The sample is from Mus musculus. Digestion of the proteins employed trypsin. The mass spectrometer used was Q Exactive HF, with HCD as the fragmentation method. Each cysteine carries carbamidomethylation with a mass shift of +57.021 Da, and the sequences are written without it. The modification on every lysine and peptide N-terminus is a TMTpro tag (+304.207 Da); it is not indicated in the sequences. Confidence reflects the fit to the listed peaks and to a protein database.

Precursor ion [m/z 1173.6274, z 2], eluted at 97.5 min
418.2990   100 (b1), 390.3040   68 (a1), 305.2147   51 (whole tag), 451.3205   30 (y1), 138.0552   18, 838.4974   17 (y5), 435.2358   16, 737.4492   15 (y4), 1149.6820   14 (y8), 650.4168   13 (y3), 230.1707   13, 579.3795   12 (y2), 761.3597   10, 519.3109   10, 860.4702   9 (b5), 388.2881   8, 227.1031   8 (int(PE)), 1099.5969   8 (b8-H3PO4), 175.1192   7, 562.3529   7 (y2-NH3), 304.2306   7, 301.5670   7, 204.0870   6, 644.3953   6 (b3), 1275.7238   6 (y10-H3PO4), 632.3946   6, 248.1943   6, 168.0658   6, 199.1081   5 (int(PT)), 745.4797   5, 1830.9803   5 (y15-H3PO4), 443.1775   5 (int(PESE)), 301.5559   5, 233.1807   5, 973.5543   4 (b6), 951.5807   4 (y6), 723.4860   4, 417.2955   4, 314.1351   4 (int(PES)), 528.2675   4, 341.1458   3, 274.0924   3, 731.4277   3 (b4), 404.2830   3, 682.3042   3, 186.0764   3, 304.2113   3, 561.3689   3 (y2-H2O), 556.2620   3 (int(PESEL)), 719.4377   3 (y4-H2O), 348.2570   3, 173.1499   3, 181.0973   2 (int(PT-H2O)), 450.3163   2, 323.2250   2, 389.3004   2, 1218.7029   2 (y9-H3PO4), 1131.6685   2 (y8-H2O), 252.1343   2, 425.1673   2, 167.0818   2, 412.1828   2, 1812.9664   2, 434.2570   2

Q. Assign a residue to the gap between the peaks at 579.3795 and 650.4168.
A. The step is 71.0373; alanine (A) has residue mass 71.0371 and matches it.

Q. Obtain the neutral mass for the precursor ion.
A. That works out to 2345.240 Da: (m/z − 1.00728) × 2.

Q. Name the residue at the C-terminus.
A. That is lysine (K).

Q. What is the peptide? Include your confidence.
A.
  IPESELGS[+79.9663]PTLTSAQK (99%)